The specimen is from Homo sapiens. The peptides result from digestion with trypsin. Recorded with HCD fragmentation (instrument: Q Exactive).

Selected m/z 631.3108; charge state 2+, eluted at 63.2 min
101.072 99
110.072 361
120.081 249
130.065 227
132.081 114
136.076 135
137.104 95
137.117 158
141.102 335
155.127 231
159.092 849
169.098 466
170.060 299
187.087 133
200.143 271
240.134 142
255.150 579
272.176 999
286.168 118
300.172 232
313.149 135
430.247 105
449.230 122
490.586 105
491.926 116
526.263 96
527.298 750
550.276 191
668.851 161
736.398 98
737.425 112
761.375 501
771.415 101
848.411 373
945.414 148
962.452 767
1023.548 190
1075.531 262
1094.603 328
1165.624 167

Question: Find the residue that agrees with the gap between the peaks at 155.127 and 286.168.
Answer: The interval measures 131.041 and matches methionine (M), residue mass 131.040.

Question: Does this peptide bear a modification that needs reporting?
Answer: Yes, it bears a heavy SILAC label on K10.

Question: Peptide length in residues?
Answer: It has 10 residues.

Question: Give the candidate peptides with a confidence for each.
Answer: WLNSPNTYMK[Label:13C(6)15N(2)]
Assignment confidence: 0.99

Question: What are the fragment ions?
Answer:
* 155.127 = y1
* 286.168 = y2
* 449.230 = y3
* 550.276 = y4
* 761.375 = y6
* 848.411 = y7
* 962.452 = y8
* 1075.531 = y9
* 300.172 = b2
* 137.117 = y1-H2O
* 945.414 = y8-NH3
* 272.176 = a2
* 313.149 = internal PNT
* 136.076 = immonium Y
* 159.092 = immonium W

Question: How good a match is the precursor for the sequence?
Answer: Theory gives m/z 631.3099; the error is then +1.4 ppm.

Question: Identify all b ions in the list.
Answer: b2.

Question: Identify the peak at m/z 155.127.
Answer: Ion: y1. m/z: 155.127. Corresponds to the last residue (K), charge 1+.

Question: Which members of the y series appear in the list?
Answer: y1, y2, y3, y4, y6, y7, y8 and y9.